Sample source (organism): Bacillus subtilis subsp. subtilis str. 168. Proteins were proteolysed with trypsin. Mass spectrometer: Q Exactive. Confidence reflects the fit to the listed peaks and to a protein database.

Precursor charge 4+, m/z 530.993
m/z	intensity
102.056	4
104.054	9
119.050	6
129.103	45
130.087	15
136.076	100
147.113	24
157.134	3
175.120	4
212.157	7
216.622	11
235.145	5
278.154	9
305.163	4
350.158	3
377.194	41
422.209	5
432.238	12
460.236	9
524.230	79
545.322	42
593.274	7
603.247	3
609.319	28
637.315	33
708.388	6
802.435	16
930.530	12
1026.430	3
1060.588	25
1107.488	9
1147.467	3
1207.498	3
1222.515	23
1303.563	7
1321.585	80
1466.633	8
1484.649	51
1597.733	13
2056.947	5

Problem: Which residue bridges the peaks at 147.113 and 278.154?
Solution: Gap 131.041: methionine (M), residue mass 131.040.

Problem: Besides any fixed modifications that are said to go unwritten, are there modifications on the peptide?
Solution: Yes: oxidation on M4.

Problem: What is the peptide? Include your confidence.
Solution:
1. RYGM(ox)IYVDRDNEGNGSMK - 0.99

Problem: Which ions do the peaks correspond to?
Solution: 102.056 -> imm E | 104.054 -> imm M | 129.103 -> y1-18 | 130.087 -> y1-17 | 136.076 -> imm Y | 147.113 -> y1 | 278.154 -> y2 | 377.194 -> b3 | 422.209 -> y4 | 460.236 -> b4-64 | 524.230 -> b4 | 593.274 -> y6 | 603.247 -> y11-17^2 | 609.319 -> a5 | 637.315 -> b5 | 1107.488 -> y10 | 1222.515 -> y11 | 1303.563 -> y12-18 | 1321.585 -> y12 | 1466.633 -> y13-18 | 1484.649 -> y13 | 1597.733 -> y14

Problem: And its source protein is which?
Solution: Aryl-phospho-beta-D-glucosidase BglA (bglA, P42973), residues 441 to 458.

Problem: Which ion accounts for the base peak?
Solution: The peak at m/z 136.076 is imm Y: the immonium ion of tyrosine.

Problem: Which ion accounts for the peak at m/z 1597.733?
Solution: The ion at m/z 1597.733 is y14, corresponding to the last 14 residues (IYVDRDNEGNGSMK), charge 1+.